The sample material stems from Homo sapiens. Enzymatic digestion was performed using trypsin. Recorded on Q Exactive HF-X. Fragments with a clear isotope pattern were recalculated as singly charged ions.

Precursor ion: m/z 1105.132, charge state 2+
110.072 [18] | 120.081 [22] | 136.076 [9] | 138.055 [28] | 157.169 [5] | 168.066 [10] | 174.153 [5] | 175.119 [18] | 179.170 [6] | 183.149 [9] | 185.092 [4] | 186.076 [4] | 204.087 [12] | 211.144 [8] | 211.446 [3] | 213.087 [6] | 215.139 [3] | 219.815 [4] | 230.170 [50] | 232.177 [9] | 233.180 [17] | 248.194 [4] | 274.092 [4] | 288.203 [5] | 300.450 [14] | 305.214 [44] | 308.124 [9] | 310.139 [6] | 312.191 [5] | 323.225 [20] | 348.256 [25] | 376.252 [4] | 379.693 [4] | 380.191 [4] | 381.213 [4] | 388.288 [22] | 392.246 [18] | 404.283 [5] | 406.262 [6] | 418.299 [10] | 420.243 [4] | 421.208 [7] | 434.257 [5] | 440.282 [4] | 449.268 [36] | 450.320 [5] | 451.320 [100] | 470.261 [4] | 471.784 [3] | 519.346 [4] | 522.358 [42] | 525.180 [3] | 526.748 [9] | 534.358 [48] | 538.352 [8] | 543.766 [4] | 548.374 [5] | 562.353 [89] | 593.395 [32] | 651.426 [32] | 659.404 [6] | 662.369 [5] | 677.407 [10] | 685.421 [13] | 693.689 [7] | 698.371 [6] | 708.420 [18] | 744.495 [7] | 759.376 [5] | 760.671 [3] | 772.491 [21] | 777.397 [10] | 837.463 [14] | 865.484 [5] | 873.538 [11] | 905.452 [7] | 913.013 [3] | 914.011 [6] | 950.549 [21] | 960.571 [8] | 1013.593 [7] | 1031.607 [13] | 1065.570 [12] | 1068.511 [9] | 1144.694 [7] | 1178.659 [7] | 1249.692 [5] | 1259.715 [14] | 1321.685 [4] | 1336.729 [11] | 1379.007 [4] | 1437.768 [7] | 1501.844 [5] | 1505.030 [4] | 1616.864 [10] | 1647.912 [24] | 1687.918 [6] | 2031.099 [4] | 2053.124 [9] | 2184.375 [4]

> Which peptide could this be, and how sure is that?
(+304.21)-SGLPITSAIDLEDAAK(+304.21)
Confidence in the match: high

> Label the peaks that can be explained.
183.149 = int(LP-CO), 211.144 = int(LP), 215.139 = int(IT), 305.214 = whole tag, 312.191 = int(PIT), 392.246 = b1, 449.268 = b2, 451.320 = y1, 470.261 = int(PITSA), 522.358 = y2, 534.358 = a3, 562.353 = b3, 593.395 = y3, 659.404 = b4, 708.420 = y4, 744.495 = a5, 772.491 = b5, 837.463 = y5, 873.538 = b6, 950.549 = y6, 960.571 = b7, 1013.593 = b8-H2O, 1031.607 = b8, 1065.570 = y7, 1144.694 = b9, 1178.659 = y8, 1249.692 = y9, 1259.715 = b10, 1336.729 = y10, 1437.768 = y11, 1501.844 = b12, 1616.864 = b13, 1647.912 = y13, 1687.918 = b14

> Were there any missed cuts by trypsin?
Count: 0.

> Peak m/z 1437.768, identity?
m/z 1437.768 is identified as y11, representing the last 11 residues (TSAIDLEDAAK), charge 1+.